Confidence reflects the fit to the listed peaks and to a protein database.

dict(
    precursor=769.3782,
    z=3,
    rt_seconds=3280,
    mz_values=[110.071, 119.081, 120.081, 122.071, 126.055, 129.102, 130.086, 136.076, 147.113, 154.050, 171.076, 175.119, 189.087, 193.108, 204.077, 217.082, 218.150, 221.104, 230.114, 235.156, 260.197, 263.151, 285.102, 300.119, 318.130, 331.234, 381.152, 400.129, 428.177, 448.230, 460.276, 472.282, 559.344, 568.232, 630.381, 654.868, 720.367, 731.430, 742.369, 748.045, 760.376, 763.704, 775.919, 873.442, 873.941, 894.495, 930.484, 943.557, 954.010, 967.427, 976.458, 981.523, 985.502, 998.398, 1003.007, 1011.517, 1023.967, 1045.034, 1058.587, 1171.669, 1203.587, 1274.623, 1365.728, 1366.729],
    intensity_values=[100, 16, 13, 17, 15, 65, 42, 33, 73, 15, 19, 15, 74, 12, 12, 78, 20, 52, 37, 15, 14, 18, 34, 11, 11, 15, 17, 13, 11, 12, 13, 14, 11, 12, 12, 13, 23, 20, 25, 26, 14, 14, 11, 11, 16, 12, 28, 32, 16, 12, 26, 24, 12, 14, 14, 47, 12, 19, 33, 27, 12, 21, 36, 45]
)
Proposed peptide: M[+15.9949]HDENLNQHIDGLRDELIK
Confidence: 0.99
Modifications: oxidation on M1
Elemental formula: C96H156N30O34S
Theoretical neutral mass: 2305.1121 Da
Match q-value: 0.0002
Measured neutral mass: 2305.113 Da
Order taken from the database: E4-L6, N7-Q8, G12-E16
Marked peaks: [(110.071, "H immonium"), (129.102, "y1-H2O"), (130.086, "y1-NH3"), (147.113, "y1"), (221.104, "b2-CH4SO"), (260.197, "y2"), (285.102, "b2"), (400.129, "b3"), (472.282, "y8 2+"), (568.232, "b9 2+"), (654.868, "y11 2+"), (720.367, "y18 3+"), (748.045, "precursor-CH4SO 3+"), (763.704, "precursor-NH3 3+"), (775.919, "y13 2+"), (943.557, "y8"), (954.010, "y16 2+"), (967.427, "b16 2+"), (998.398, "b8"), (1003.007, "y17-NH3 2+"), (1011.517, "y17 2+"), (1023.967, "b17 2+"), (1058.587, "y9"), (1171.669, "y10")]

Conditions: Enzyme: trypsin. Acquired on Orbitrap Exploris 480 with HCD.